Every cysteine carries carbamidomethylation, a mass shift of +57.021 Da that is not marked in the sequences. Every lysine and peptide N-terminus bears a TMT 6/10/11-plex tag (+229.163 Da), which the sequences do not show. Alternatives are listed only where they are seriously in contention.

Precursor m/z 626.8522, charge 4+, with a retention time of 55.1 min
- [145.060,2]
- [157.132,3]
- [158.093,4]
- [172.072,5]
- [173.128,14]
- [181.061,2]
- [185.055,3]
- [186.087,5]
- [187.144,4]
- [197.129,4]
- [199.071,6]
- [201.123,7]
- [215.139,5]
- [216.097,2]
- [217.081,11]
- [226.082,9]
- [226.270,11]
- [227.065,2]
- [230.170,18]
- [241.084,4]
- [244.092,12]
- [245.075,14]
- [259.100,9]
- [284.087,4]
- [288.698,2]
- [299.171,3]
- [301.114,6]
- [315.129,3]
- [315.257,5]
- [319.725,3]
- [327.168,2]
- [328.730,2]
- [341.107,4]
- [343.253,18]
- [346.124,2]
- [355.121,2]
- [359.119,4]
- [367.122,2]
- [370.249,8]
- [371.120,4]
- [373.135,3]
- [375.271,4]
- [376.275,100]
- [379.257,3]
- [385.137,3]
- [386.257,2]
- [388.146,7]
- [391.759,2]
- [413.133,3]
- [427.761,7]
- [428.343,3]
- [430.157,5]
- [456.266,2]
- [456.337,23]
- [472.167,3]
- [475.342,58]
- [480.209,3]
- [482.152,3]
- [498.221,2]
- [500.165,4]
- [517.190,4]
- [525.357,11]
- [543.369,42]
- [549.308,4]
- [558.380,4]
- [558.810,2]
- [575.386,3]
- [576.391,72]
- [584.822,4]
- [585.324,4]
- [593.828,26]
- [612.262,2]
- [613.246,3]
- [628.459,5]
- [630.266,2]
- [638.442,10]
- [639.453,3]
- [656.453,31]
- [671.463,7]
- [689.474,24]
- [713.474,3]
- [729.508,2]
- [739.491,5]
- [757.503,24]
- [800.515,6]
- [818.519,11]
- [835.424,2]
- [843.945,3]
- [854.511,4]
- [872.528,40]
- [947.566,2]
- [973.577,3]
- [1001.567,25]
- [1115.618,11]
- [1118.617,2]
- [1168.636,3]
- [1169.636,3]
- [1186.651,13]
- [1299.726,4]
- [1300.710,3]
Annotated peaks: 376.275 (y1), 475.342 (y2), 576.391 (y3), 288.698 (y3^2), 689.474 (y4), 818.519 (y5), 947.566 (y6), 1118.617 (y8), 343.253 (b1), 456.337 (b2), 543.369 (b3), 656.453 (b4), 757.503 (b5), 872.528 (b6), 1001.567 (b7), 1115.618 (b8), 1186.651 (b9), 1299.726 (b10), 558.380 (y3-H2O), 671.463 (y4-H2O), 525.357 (b3-H2O), 638.442 (b4-H2O), 739.491 (b5-H2O), 854.511 (b6-H2O), 1168.636 (b9-H2O), 315.257 (a1), 428.343 (a2), 628.459 (a4), 729.508 (a5), 973.577 (a7), 145.060 (internal SG), 158.093 (internal NA-CO), 172.072 (internal GN), 173.128 (internal IS-CO), 186.087 (internal NA), 187.144 (internal LT-CO), 197.129 (internal LT-H2O), 199.071 (internal TD-H2O), 201.123 (internal IS), 215.139 (internal LT), 216.097 (internal EN-CO), 217.081 (internal TD), 226.082 (internal EN-H2O), 227.065 (internal DE-H2O), 244.092 (internal EN), 245.075 (internal DE), 299.171 (internal NAL), 301.114 (internal GNE), 315.129 (internal ENA), 341.107 (internal DEN-H2O), 346.124 (internal TDE), 355.121 (internal NEE-H2O), 359.119 (internal DEN), 373.135 (internal NEE), 388.146 (internal SGNE), 430.157 (internal DENA), 230.170 (tag ion), 1169.636 (b9-H2O isotope)
Rank 1: LISLTDENALSGNEELTVK
Reliability: very high
Close rivals: none
Precursor mass error: +0.4 ppm; Bond coverage: 17 of 18; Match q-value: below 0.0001; From protein: Endoplasmin (HSP90B1, P14625); Position in protein: 117-135; Species: Homo sapiens

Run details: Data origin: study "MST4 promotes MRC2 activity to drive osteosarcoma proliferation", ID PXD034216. Origin (species): Homo sapiens. Experimental condition: strain: SaOS-2; material: osteosarcoma cells; tmt mix: MST4 overexpression and empty vector control, three replicates each. Cleavage enzyme: trypsin. Recorded with HCD fragmentation (instrument: Orbitrap Fusion).